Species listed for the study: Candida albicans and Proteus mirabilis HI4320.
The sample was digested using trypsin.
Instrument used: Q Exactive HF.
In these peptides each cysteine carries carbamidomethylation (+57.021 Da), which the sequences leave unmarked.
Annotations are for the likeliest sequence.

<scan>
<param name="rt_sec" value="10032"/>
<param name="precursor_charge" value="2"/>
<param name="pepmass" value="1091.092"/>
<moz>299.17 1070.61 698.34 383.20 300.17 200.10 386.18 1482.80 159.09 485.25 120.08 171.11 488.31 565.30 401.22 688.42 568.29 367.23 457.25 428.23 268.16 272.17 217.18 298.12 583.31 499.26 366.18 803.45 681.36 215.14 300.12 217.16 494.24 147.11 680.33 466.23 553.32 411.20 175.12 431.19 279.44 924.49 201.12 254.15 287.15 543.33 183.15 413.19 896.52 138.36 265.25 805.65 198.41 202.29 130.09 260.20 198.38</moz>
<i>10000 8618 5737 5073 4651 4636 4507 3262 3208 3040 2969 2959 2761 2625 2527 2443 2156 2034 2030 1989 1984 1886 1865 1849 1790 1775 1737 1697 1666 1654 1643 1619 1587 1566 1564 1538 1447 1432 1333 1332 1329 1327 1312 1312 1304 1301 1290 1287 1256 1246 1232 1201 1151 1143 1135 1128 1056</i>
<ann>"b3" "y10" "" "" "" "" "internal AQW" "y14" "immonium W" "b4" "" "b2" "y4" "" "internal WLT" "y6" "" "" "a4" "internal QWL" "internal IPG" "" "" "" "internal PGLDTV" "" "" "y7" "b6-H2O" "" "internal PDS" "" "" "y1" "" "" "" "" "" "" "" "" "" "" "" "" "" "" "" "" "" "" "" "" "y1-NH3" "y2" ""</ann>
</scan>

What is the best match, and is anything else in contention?
VAQWLTPDSIPGLDTVDLIK
Probability correct: 0.99